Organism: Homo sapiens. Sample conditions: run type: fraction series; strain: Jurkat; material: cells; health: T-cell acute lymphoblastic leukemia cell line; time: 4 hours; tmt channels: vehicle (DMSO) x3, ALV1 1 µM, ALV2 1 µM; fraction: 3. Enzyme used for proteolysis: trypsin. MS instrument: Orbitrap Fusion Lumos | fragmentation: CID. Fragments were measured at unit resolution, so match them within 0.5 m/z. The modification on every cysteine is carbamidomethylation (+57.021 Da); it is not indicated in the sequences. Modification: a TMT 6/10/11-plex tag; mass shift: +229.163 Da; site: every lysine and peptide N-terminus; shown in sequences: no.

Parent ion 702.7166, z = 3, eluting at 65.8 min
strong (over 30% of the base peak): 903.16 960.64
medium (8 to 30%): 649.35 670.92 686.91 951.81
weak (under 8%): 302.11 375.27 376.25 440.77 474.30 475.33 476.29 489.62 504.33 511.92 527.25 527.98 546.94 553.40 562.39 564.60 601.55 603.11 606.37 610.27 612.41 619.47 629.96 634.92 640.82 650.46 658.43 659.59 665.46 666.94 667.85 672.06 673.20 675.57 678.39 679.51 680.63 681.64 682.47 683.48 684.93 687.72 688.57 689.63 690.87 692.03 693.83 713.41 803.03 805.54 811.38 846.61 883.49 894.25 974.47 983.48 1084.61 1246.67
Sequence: AHVIVMAATNRPNSIDPA
Match probability: 0.99
Theoretical neutral mass: 2105.1254 Da | Error: +1.2 ppm | Residues the ladder does not order: A1-V5, N10-R11, P12-N13, P17-A18
Annotated peaks: {"b16^2": 960.64, "b15^2": 903.16, "b7 or b16-H2O^2": 951.81, "y3": 302.11, "y7": 713.41, "b7^2": 476.29, "b14^2": 846.61, "b11-H2O^2": 688.57, "b13^2": 803.03, "b8^2": 511.92, "b6^2": 440.77, "b9^2": 562.39, "b5^2": 375.27, "b9-H2O^2": 553.40}